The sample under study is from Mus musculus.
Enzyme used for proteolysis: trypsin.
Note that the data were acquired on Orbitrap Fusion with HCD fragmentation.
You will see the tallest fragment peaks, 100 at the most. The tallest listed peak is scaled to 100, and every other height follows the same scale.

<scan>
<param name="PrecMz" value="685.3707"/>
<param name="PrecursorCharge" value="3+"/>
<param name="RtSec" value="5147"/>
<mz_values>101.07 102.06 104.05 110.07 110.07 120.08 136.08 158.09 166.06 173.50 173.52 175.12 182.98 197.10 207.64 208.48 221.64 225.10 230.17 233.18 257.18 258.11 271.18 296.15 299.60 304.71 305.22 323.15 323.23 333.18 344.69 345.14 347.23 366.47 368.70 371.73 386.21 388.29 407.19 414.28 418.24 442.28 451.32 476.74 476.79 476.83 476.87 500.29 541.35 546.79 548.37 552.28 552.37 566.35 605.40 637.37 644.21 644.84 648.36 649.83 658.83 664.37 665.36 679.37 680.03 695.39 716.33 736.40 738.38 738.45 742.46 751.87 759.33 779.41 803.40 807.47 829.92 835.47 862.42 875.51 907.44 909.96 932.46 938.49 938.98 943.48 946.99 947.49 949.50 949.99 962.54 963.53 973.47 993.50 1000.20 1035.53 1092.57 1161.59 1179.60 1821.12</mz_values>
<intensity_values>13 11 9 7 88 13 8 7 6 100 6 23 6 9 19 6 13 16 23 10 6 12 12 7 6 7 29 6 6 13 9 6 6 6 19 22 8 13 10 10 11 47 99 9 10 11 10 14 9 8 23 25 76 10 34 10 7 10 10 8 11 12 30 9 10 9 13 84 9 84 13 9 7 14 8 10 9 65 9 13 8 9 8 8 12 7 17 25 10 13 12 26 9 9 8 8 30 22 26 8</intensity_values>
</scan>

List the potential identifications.
(tmtpro)-SC(cam)LAVQESHWTK(tmtpro)
Conf.: 99%
Other candidates: none

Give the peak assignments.
451.32 is y1, 110.07 is Imm-H, 736.40 is b4, 738.45 is y3, 552.37 is y2, 835.47 is b5, 1092.57 is b7, 665.36 is b3, 305.22 is whole tag, 1179.60 is b8, 963.53 is b6, 552.28 is b2, 1161.59 is b8-H2O, 225.10 is int(SH), 101.07 is Imm-Q, 875.51 is y4, 258.11 is int(QE), 962.54 is y5, 658.83 is b9++, 102.06 is Imm-E, 807.47 is a5, 637.37 is a3, 197.10 is int(SH-CO), 679.37 is prec-H2O+++, 751.87 is b10++, 649.83 is b9-H2O++, 345.14 is int(QES)

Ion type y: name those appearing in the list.
y1, y2, y3, y4 and y5.

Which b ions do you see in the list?
b2, b3, b4, b5, b6, b7, b8, b9 and b10.

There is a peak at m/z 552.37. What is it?
m/z 552.37 is due to y2, that is, the last 2 residues (TK), charge 1+.

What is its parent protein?
Calpain-6 (Capn6, O35646), residues 88 to 99.